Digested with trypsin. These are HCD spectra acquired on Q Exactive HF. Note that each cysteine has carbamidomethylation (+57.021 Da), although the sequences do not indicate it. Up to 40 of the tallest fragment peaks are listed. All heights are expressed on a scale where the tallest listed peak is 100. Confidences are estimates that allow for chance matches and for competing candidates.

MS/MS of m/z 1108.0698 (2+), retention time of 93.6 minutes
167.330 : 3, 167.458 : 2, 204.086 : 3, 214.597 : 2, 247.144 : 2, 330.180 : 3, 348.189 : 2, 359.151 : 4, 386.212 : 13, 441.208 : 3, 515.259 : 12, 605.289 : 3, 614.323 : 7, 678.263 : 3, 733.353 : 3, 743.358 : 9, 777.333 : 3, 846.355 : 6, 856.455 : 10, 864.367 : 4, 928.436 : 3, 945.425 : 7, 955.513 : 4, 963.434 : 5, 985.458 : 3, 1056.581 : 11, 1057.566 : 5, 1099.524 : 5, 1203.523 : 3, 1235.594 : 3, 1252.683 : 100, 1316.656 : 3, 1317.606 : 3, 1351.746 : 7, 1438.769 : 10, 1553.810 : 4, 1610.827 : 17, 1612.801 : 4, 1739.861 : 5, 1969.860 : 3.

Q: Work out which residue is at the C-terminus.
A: Arginine (R)

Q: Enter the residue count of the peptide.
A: Length: 20 residues.

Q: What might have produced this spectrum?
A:
- VFTEQGDSVPVTVIEVEPNR | secure, 98%

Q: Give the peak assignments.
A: y3 at 386.212; y4 at 515.259; y5 at 614.323; y6 at 743.358; y7 at 856.455; y8 at 955.513; y11 at 1252.683; y12 at 1351.746; y13 at 1438.769; y14 at 1553.810; y15 at 1610.827; b2 at 247.144; b3 at 348.189; b5 at 605.289; b7 at 777.333; b8 at 864.367; b9 at 963.434; b3-H2O at 330.180; b8-H2O at 846.355; b9-H2O at 945.425; internal TEQ at 359.151

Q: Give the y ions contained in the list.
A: y3, y4, y5, y6, y7, y8, y11, y12, y13, y14 and y15.

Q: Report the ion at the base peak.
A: The ion at m/z 1252.683 is y11, corresponding to the last 11 residues (PVTVIEVEPNR), charge 1+.

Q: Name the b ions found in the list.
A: b2, b3, b5, b7, b8 and b9.

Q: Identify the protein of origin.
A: Large ribosomal subunit protein uL3 (rplC, A0A9E4T3C7, Candidatus Thiodiazotropha), residues 15 to 34.